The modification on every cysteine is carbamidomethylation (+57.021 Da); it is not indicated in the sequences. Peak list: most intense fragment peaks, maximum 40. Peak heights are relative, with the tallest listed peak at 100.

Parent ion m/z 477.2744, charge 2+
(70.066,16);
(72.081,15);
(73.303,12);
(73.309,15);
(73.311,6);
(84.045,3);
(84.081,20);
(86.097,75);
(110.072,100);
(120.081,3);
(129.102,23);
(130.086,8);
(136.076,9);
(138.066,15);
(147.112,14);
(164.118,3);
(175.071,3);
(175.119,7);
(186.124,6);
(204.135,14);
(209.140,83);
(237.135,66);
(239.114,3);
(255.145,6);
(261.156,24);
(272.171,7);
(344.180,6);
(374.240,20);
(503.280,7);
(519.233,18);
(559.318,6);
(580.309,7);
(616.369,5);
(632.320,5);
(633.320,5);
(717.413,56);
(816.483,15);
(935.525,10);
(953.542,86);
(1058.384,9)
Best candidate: HVTLELGGK - very strong, 99%
PTMs: none
Elemental formula: C42H72N12O13
Theoretical neutral mass: 952.5342 Da
Share of listed intensity explained: 80%
Measured neutral mass: 952.534 Da
Peak identities:
(70.066,16) (none);
(72.081,15) (immonium V);
(73.303,12) (none);
(73.309,15) (none);
(73.311,6) (none);
(84.045,3) (immonium E-H2O);
(84.081,20) (immonium K-NH3);
(86.097,75) (immonium L/I);
(110.072,100) (immonium H);
(120.081,3) (none);
(129.102,23) (y1-H2O);
(130.086,8) (y1-NH3);
(136.076,9) (none);
(138.066,15) (none);
(147.112,14) (y1);
(164.118,3) (none);
(175.071,3) (none);
(175.119,7) (none);
(186.124,6) (y2-H2O);
(204.135,14) (y2);
(209.140,83) (a2);
(237.135,66) (b2);
(239.114,3) (none);
(255.145,6) (none);
(261.156,24) (y3);
(272.171,7) (none);
(344.180,6) (TLE internal);
(374.240,20) (y4);
(503.280,7) (y5);
(519.233,18) (none);
(559.318,6) (none);
(580.309,7) (b5);
(616.369,5) (y6);
(632.320,5) (none);
(633.320,5) (none);
(717.413,56) (y7);
(816.483,15) (y8);
(935.525,10) (none);
(953.542,86) (p);
(1058.384,9) (none)

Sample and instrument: This sample is of Nematostella vectensis origin. Proteins were subjected to digestion with trypsin. Note that the instrument was Q Exactive. These are deconvoluted peaks, so an ion of higher charge, the precursor included, can appear at its 1+ m/z.